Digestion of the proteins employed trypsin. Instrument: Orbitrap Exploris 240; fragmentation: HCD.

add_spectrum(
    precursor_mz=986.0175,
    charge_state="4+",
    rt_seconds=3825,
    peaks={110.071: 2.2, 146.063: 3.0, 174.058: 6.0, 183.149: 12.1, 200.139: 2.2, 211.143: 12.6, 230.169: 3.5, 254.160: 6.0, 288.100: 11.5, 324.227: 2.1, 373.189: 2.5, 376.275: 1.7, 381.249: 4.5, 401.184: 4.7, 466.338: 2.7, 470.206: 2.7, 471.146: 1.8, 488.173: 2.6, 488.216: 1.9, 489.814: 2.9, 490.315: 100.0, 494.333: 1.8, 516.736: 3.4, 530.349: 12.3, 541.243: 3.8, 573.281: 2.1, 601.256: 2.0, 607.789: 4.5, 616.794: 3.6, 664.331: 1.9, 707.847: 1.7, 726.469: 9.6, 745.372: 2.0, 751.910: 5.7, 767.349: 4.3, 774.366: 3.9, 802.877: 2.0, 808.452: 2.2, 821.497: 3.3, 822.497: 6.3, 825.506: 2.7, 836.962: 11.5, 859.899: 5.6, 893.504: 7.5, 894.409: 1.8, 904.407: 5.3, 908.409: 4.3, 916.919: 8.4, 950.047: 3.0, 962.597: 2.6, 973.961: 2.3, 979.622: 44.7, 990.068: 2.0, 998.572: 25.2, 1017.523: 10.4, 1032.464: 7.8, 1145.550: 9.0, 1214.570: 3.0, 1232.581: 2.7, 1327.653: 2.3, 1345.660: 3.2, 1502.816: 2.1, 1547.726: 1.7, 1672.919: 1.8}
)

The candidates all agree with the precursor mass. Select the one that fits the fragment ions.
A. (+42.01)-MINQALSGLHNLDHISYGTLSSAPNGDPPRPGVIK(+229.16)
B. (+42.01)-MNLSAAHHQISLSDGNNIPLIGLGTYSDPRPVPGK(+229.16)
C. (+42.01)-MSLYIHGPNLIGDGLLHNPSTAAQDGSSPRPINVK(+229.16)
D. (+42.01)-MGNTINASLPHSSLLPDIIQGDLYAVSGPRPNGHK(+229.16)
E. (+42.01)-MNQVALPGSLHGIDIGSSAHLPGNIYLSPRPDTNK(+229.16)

B

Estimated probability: 99%
Assigned peaks:
immonium H	110.071
a_1	146.063
b_1	174.058
internal IP-28	183.149
internal IP	211.143
cleaved tag	230.169
internal PR	254.160
b_2	288.100
internal IPL	324.227
a_3	373.189
y_1	376.275
internal PLIG	381.249
b_3	401.184
b_4-18	470.206
b_4	488.216
y_7^2	490.315
internal PLIGL	494.333
b_9^2	516.736
y_3	530.349
b_5-18	541.243
b_10^2	573.281
b_11-18^2	607.789
b_11^2	616.794
b_12-18^2	664.331
b_13-18^2	707.847
y_5	726.469
y_12^2	751.910
b_7	767.349
b_14^2	774.366
b_15^2	802.877
y_13^2	808.452
y_14^2	836.962
b_16^2	859.899
y_15^2	893.504
b_8	904.407
b_17-17^2	908.409
b_17^2	916.919
y_16^2	950.047
y_7-17	962.597
y_7	979.622
y_17-17^2	990.068
y_17^2	998.572
b_9	1032.464
b_10	1145.550
b_11-18	1214.570
b_11	1232.581
b_12-18	1327.653
b_12	1345.660
y_12	1502.816
b_14	1547.726
y_14	1672.919